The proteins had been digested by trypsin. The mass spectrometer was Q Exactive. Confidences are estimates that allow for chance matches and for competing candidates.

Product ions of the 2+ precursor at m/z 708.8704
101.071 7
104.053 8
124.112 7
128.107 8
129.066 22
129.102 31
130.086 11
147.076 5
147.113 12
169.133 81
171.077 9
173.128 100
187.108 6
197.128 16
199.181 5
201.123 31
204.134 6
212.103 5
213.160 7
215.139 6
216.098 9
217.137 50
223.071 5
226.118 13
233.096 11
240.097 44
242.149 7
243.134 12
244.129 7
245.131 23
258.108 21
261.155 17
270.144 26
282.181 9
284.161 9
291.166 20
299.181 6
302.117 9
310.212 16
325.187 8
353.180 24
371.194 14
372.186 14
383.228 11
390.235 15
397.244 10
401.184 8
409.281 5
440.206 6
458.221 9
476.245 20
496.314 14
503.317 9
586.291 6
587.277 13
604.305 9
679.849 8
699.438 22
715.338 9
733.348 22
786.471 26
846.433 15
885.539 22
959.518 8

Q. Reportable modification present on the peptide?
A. No, there is none to report.

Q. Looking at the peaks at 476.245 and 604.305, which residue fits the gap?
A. Subtraction gives 128.060, which matches the residue mass of glutamine (Q) (128.059).

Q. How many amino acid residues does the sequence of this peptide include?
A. 12 residues in total.

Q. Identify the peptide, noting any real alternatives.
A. SIEQLLEQSQNK
Estimated confidence: very strong, 99%

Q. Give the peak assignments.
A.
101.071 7 imm. Q
104.053 8 n/a
124.112 7 n/a
128.107 8 n/a
129.066 22 n/a
129.102 31 y1-H2O+
130.086 11 y1-NH3+
147.076 5 n/a
147.113 12 y1+
169.133 81 n/a
171.077 9 n/a
173.128 100 a2+
187.108 6 n/a
197.128 16 n/a
199.181 5 n/a
201.123 31 b2+
204.134 6 n/a
212.103 5 n/a
213.160 7 n/a
215.139 6 n/a
216.098 9 n/a
217.137 50 n/a
223.071 5 n/a
226.118 13 n/a
233.096 11 n/a
240.097 44 n/a
242.149 7 n/a
243.134 12 n/a
244.129 7 y2-NH3+
245.131 23 n/a
258.108 21 n/a
261.155 17 y2+
270.144 26 n/a
282.181 9 n/a
284.161 9 n/a
291.166 20 n/a
299.181 6 n/a
302.117 9 n/a
310.212 16 n/a
325.187 8 n/a
353.180 24 int(IEQ-H2O)
371.194 14 int(IEQ)
372.186 14 y3-NH3+
383.228 11 n/a
390.235 15 n/a
397.244 10 n/a
401.184 8 n/a
409.281 5 n/a
440.206 6 n/a
458.221 9 b4+
476.245 20 y4+
496.314 14 n/a
503.317 9 n/a
586.291 6 y5-H2O+
587.277 13 y5-NH3+
604.305 9 y5+
679.849 8 n/a
699.438 22 n/a
715.338 9 y6-H2O+
733.348 22 y6+
786.471 26 n/a
846.433 15 y7+
885.539 22 n/a
959.518 8 y8+
Probably co-isolated: IMTSVVSPVIVSGK, charge 2, m/z 708.91; its peaks: y2+ 204.13, b2+ 245.13, y3+ 291.17, y4+ 390.24, y5+ 503.32, y7+ 699.44, y8+ 786.47, y9+ 885.54